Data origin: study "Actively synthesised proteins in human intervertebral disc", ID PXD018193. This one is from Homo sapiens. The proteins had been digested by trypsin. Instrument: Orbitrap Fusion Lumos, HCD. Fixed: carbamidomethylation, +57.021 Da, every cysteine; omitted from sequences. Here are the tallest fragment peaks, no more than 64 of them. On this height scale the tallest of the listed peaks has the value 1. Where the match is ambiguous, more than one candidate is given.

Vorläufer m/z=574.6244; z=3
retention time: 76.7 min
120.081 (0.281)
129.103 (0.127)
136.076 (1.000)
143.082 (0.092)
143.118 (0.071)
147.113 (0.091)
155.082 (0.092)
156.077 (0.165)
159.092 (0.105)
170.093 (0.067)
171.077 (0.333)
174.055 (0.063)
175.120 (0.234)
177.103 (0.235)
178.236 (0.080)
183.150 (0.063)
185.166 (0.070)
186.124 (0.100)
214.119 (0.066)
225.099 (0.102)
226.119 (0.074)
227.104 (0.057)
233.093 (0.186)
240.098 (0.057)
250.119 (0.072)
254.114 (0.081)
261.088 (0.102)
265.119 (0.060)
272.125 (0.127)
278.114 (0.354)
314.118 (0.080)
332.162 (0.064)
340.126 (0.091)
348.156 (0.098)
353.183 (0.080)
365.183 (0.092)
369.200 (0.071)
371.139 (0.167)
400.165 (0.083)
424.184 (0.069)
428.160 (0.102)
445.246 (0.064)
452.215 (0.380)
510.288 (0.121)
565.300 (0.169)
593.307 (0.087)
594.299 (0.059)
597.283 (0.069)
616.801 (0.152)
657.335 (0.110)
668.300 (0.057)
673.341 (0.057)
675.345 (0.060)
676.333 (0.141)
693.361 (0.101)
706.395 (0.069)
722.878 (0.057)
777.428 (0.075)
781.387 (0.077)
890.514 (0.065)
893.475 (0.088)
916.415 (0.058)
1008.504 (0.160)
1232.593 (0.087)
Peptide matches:
1. YNVISHDSIQISW[+31.9898]K - strong, 90%
Chemical formula: C77H116N20O25
Calculated mass: 1720.8420 Da
Cleavages seen: 11 of 13
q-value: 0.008
From protein: Collagen alpha-1(XIV) chain (COL14A1, Q05707)
Position in protein: 38-51
Labelled peaks: 129.103 y1-H2O, 136.076 imm(Y), 147.113 y1, 159.092 imm(W), 186.124 int(NV-CO), 214.119 int(NV), 225.099 int(SH), 250.119 a2, 261.088 b2-NH3, 278.114 b2, 340.126 int(SHD), 348.156 y2-NH3, 365.183 y2, 452.215 y3, 565.300 y4, 616.801 y10 2+, 673.341 y11 2+, 675.345 y5-H2O, 676.333 y5-NH3, 693.361 y5, 722.878 y12 2+, 893.475 y7, 916.415 b8, 1008.504 y8, 1232.593 y10